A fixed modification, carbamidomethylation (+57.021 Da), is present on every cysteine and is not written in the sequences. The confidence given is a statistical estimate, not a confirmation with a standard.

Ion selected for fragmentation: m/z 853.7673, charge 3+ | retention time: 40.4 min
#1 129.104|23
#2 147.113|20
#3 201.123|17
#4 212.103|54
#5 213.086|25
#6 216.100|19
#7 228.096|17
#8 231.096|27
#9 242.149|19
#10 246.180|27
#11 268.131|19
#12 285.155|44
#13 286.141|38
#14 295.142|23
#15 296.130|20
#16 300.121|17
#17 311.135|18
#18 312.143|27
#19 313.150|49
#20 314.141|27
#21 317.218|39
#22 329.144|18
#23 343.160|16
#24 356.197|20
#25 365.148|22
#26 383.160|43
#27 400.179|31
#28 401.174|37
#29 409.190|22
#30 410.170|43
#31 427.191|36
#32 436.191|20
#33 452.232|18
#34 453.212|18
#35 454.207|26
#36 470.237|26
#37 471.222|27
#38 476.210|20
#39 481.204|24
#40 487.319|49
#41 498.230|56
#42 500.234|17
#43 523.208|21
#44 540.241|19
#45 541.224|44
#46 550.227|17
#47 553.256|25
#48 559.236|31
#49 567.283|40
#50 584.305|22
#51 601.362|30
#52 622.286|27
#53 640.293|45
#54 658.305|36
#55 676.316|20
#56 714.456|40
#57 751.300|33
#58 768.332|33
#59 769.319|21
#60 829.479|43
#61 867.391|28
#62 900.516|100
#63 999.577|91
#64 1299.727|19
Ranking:
* GTSTETVPNTNASGGSVVADLNGLAVK, high, 90%
Modifications: none | Bonds covered: 11 of 26 | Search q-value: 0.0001 | From protein: Aldehyde oxidase 1 (AOX1, P80456) | Taxon: Oryctolagus cuniculus | Observed mass: 2558.280 Da | Order not shown by the fragments: G1-V7, P8-S13, G14-V17, G23-L24
Peak assignments:
#1 129.104|23 "y1-H2O"
#2 147.113|20 "y1"
#3 201.123|17 "unassigned"
#4 212.103|54 "unassigned"
#5 213.086|25 "unassigned"
#6 216.100|19 "unassigned"
#7 228.096|17 "b3-H2O"
#8 231.096|27 "unassigned"
#9 242.149|19 "int(GLA)"
#10 246.180|27 "y2"
#11 268.131|19 "unassigned"
#12 285.155|44 "int(LNG)"
#13 286.141|38 "int(VAD)"
#14 295.142|23 "int(PNT-H2O)"
#15 296.130|20 "unassigned"
#16 300.121|17 "unassigned"
#17 311.135|18 "unassigned"
#18 312.143|27 "unassigned"
#19 313.150|49 "int(PNT)"
#20 314.141|27 "unassigned"
#21 317.218|39 "y3"
#22 329.144|18 "b4-H2O"
#23 343.160|16 "int(DLN)"
#24 356.197|20 "unassigned"
#25 365.148|22 "unassigned"
#26 383.160|43 "unassigned"
#27 400.179|31 "unassigned"
#28 401.174|37 "unassigned"
#29 409.190|22 "unassigned"
#30 410.170|43 "unassigned"
#31 427.191|36 "int(PNTN)"
#32 436.191|20 "unassigned"
#33 452.232|18 "unassigned"
#34 453.212|18 "unassigned"
#35 454.207|26 "unassigned"
#36 470.237|26 "unassigned"
#37 471.222|27 "unassigned"
#38 476.210|20 "unassigned"
#39 481.204|24 "unassigned"
#40 487.319|49 "y5"
#41 498.230|56 "int(PNTNA)"
#42 500.234|17 "unassigned"
#43 523.208|21 "unassigned"
#44 540.241|19 "unassigned"
#45 541.224|44 "unassigned"
#46 550.227|17 "unassigned"
#47 553.256|25 "unassigned"
#48 559.236|31 "b6-H2O"
#49 567.283|40 "unassigned"
#50 584.305|22 "unassigned"
#51 601.362|30 "y6"
#52 622.286|27 "unassigned"
#53 640.293|45 "unassigned"
#54 658.305|36 "b7-H2O"
#55 676.316|20 "b7"
#56 714.456|40 "y7"
#57 751.300|33 "unassigned"
#58 768.332|33 "unassigned"
#59 769.319|21 "unassigned"
#60 829.479|43 "y8"
#61 867.391|28 "unassigned"
#62 900.516|100 "y9"
#63 999.577|91 "y10"
#64 1299.727|19 "y14"

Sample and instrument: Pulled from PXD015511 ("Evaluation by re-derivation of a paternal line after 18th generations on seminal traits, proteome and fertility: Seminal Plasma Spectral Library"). Sample source (organism): Oryctolagus cuniculus. Pooled seminal plasma was resolved by 1D SDS-PAGE into 5 slices, in-gel trypsin digested, and analysed by nano-LC (C18, 30 min gradient) on a TripleTOF 5600 in data-dependent acquisition for a spectral library. Proteins were subjected to digestion with trypsin. Instrument: TripleTOF 5600.